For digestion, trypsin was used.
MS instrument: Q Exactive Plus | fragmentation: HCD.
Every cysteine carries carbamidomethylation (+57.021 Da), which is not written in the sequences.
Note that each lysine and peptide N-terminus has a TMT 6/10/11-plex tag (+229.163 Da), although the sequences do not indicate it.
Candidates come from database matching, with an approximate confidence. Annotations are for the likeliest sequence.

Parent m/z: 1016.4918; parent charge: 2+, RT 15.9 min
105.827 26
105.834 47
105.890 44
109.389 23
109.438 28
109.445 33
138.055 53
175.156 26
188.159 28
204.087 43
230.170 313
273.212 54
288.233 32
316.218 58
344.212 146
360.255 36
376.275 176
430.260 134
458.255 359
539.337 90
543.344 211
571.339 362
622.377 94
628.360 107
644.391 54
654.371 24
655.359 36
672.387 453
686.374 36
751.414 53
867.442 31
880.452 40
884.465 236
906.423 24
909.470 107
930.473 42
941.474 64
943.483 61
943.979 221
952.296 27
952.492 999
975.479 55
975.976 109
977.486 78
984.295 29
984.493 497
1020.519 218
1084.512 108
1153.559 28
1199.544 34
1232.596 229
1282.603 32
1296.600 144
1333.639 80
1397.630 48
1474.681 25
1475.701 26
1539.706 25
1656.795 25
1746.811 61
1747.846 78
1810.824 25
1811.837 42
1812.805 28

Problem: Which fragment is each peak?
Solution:
230.170: tag ion
316.218: a1
344.212: b1
376.275: y1
430.260: a2
458.255: b2
539.337: y2
543.344: a3
571.339: b3
622.377: y3-CH4SO
644.391: a4
654.371: b4-H2O
655.359: b4-NH3
672.387: b4
686.374: y3
751.414: y4-CH4SO
867.442: b6-NH3
884.465: b6
984.493: parent-CH4SO++
1084.512: y7-CH4SO
1153.559: b9-CH4SO
1199.544: b9-H2O
1282.603: b10-CH4SO
1296.600: y9-CH4SO

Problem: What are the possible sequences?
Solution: NNITPDGM[Oxidation]EEM[Oxidation]YK (prob. 0.99)

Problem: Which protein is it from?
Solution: Large ribosomal subunit protein uL18 (RPL5, P22451), residues 229 to 241.

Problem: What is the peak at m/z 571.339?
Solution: The ion b3 gives the peak at m/z 571.339; it corresponds to the first 3 residues (NNI), charge 1+.